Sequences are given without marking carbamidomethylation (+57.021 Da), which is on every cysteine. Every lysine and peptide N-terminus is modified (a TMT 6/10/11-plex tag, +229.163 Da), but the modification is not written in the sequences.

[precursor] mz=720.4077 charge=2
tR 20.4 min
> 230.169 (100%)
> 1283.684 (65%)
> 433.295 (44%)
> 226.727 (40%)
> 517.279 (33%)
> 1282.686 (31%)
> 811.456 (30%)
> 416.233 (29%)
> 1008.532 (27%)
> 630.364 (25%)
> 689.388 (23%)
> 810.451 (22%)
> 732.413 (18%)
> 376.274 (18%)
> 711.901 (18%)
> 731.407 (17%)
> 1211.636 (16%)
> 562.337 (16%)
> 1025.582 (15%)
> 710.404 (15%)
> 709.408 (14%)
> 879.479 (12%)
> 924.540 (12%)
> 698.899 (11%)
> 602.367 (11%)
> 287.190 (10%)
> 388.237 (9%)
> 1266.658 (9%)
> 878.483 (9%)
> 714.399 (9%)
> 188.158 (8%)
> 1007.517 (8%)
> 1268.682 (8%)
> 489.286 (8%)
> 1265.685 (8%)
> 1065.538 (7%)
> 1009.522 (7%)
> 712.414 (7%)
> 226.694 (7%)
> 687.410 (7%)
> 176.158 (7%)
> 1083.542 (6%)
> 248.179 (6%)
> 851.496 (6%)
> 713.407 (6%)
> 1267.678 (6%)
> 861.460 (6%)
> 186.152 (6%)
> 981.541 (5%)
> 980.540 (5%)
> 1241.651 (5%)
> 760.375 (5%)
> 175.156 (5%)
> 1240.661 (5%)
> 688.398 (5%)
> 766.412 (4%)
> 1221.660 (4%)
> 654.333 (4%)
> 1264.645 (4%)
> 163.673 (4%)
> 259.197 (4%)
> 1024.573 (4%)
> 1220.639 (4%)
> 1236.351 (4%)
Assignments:
mz,ion
230.169,tag ion
259.197,a1
287.190,b1
376.274,y1
388.237,a2
416.233,b2
433.295,y2
489.286,a3
517.279,b3
562.337,y3
602.367,a4
630.364,b4
709.408,y4
711.901,p-NH3++
712.414,p-NH3++ iso1
713.407,b5-H2O
731.407,b5
810.451,y5
878.483,b6
1007.517,b7
1024.573,y7
Suggested sequence: GETITFEGK, 99%
Theoretical neutral mass: 1438.8073 Da | Cleavages seen: 8 of 8 | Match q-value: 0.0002

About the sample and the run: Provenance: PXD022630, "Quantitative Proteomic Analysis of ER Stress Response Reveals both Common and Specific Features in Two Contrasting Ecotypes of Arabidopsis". Species: Arabidopsis thaliana. Experimental condition: material: whole seedlings. Peptides were generated by digestion with trypsin. These are HCD spectra acquired on Q Exactive.